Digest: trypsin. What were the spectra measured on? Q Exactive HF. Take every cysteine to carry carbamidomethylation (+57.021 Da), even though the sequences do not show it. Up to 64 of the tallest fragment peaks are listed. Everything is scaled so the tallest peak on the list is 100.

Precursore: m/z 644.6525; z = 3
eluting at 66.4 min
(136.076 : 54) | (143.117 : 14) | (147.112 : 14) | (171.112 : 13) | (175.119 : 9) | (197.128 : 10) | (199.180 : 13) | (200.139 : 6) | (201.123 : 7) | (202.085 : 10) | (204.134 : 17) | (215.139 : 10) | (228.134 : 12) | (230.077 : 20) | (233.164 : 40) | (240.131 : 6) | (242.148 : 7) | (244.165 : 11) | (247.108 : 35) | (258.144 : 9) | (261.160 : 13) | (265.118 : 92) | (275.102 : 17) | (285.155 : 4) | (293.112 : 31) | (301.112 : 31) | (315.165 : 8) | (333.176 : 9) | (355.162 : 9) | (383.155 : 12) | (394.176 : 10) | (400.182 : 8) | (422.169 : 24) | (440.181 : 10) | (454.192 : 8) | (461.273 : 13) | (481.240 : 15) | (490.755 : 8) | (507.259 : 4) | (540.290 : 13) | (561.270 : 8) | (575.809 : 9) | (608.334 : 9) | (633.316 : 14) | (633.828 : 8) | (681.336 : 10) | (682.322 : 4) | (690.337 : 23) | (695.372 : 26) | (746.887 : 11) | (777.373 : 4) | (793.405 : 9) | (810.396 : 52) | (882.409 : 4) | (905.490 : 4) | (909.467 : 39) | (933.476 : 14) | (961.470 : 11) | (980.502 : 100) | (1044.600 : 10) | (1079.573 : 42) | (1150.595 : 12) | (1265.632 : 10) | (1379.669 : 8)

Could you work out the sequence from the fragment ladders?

Precursor m/z 644.6525 at 3+ works out to 1930.936 Da neutral mass.

y ions read from the C-terminal end; the starting point is water plus a proton (19.018):
y1 147.112: +128.094 = K
y2 204.134: +57.022 = G
y3 333.176: +129.042 = E
y4 461.273: +128.097 = K
y5 608.334: +147.061 = F
y6 695.372: +87.038 = S
y7 810.396: +115.024 = D
y8 909.467: +99.071 = V
y9 980.502: +71.035 = A
y10 1079.573: +99.071 = V
y11 1150.595: +71.022 = A
y12 1265.632: +115.037 = a gap consistent with D
y13 1379.669: +114.037 = N
Last y ion to MH+: 552.27 = an unassigned stretch

The b series is read from the N-terminus and starts from a proton (1.007):
b2 293.112: +292.105 = tentatively E + Y, order unknown
b3 440.181: +147.069 = F

Between the cleavages of b 440.181 and y 1379.669, by the precursor mass: 113.10 = L/I

Sequence with mass gaps: <292.105>FLN<115.037>AVAVDSFKEGK. Mass does not tell L from I, so L stands for either.

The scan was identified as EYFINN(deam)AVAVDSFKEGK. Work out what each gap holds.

The gap of 292.105 is EY, calculated 292.106.
The gap of 115.037 is N(deam), calculated 115.027.
Total: 1930.931 Da calculated, 1930.936 Da from the precursor.

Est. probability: 0.95
Assignments: y1 at 147.112; y2 at 204.134; y3 at 333.176; y4 at 461.273; y5 at 608.334; y6 at 695.372; y7 at 810.396; y8 at 909.467; y9 at 980.502; y9^2+ at 490.755; y10 at 1079.573; y10^2+ at 540.290; y11 at 1150.595; y11^2+ at 575.809; y12 at 1265.632; y12^2+ at 633.316; y13 at 1379.669; y13^2+ at 690.337; y14^2+ at 746.887; b2 at 293.112; b3 at 440.181; y3-H2O at 315.165; y13-H2O^2+ at 681.336; b2-H2O at 275.102; b3-H2O at 422.169; a2 at 265.118; int(AV-CO) at 143.117; int(AV) at 171.112; int(IN-CO) at 200.139; int(IN) at 228.134; int(NN(deam)) at 230.077; int(FI-CO) at 233.164; int(AVA) at 242.148; int(KE) at 258.144; int(FI) at 261.160; int(NN(deam)A) at 301.112; int(NN(deam)AV) at 400.182; immonium Y at 136.076